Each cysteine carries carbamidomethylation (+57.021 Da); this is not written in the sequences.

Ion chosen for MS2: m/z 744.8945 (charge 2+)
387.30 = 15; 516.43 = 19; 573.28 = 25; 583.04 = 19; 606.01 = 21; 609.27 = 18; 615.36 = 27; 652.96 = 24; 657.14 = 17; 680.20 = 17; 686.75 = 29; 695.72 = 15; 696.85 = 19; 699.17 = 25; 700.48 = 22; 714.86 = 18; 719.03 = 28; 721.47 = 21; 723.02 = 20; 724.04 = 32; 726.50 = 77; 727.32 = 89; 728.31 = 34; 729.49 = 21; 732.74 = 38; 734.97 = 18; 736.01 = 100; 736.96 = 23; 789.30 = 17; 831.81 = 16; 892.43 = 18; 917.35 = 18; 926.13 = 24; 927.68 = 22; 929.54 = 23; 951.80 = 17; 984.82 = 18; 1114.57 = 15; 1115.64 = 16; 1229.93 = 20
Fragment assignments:
y3: 387.30
y4: 516.43
y5: 573.28
y8: 929.54
y10: 1114.57
precursor-H2O++: 736.01
First choice: IFNNAENLGEVLR
Estimated probability: 0.99
Modifications: none | Formula: C65H105N19O21 | Theoretical neutral mass: 1487.7732 Da | Bonds covered: 5 of 12 | Source protein: Transmembrane 9 superfamily member (KP509_31G017400, A0A8T2QXA6) | Protein positions: 86-98 | Precursor neutral mass: 1487.774 Da | Order taken from the database: I1-N3, N4-A5, E6-L8, V11-R13

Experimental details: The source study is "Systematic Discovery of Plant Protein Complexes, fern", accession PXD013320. The sample material stems from Ceratopteris richardii. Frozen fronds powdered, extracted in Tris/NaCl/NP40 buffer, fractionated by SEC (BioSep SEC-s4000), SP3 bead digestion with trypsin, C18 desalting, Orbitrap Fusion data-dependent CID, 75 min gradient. Recorded for this sample: run type: fraction series; material: frond extract; extract: native extract, size exclusion chromatography. Enzyme used for proteolysis: trypsin. Spectra from Orbitrap Fusion. Expect fragment mass errors of up to 0.5 m/z.